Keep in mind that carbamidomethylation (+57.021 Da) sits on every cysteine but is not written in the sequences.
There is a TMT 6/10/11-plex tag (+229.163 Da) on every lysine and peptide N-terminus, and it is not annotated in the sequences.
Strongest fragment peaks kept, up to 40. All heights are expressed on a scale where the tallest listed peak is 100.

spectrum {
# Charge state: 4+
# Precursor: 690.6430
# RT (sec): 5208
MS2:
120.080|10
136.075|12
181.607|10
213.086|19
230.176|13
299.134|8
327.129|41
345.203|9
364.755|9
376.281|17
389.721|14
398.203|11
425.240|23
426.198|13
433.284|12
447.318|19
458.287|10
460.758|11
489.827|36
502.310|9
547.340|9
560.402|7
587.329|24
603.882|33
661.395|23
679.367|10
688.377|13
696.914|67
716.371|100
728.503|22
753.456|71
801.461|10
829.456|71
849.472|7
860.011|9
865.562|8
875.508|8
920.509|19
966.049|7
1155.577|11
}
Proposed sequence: DLEEIPDNVIADLDIHPVKR (99%)
Modifications: only the fixed ones; Error: +5.7 ppm; Matched intensity: 75%; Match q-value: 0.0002; Protein match: Lon protease (lon, P0A9M0); Position in protein: 743-762
Annotation: 716.37 [b4]; 829.46 [b5]; 753.46 [y11^2]; 696.91 [y10^2]; 327.13 [int. PDN]; 489.83 [y6^2]; 603.88 [y8^2]; 587.33 [b3]; 661.40 [y9^2]; 728.50 [y4]; 213.09 [int. PD]; 688.38 [a4]; 426.20 [int. PDNV]; 433.28 [y5^2]; 1155.58 [b8]; 801.46 [a5]; 458.29 [b2]; 860.01 [y13^2]; 547.34 [y7^2]; 345.20 [b1]; 364.76 [y4^2]; 865.56 [y5]; 966.05 [y15^2]

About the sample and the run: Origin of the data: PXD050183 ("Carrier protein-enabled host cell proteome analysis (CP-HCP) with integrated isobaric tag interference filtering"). In terms of species, the sample is from Escherichia coli. The protein sample was treated with trypsin for digestion. The instrument in this experiment was Orbitrap Fusion; ions were fragmented by HCD.